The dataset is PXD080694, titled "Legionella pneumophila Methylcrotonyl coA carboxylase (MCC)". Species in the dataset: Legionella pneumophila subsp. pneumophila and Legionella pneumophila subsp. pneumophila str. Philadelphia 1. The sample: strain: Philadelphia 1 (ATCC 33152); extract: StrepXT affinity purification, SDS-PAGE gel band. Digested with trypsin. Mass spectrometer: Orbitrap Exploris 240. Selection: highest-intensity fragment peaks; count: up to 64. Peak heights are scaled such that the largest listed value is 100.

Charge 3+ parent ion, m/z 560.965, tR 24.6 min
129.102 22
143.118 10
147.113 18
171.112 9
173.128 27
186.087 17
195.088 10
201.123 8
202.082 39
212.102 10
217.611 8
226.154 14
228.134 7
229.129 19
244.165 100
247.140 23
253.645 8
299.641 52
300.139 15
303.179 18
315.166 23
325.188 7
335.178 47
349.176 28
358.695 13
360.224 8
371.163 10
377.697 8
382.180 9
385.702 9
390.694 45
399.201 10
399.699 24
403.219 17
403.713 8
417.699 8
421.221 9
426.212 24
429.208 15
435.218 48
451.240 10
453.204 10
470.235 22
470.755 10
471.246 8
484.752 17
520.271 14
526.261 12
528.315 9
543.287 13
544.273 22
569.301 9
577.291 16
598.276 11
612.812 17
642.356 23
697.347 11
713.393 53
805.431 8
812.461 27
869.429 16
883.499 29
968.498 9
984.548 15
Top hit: HGAK[Carbamidomethyl]M[Oxidation]VTAVANANVPK, toss-up; alternatively H[Carbamidomethyl]GAKM[Oxidation]VTAVANANVPK, long shot
Interpreted peaks, taking the likeliest candidate:
244.17  y2
713.39  y7
299.64  b5^2
435.22  b8^2
390.69  b7-H2O^2
883.50  y9
349.18  b6^2
173.13  internal-VT-CO
812.46  y8
399.70  b7^2
426.21  b8-H2O^2
642.36  y6
129.10  y1-H2O
147.11  y1
484.75  b9^2
186.09  internal-AN
612.81  b12^2
869.43  b8
577.29  b11^2
984.55  y10
226.15  y2-H2O
520.27  b10^2
598.28  b5
697.35  b6
143.12  internal-AV-CO
399.20  internal-NANV
451.24  b4
195.09  b2
968.50  b9
171.11  internal-AV
528.32  y5
217.61  b4-NH3^2
201.12  internal-VT
805.43  b8-CH4SO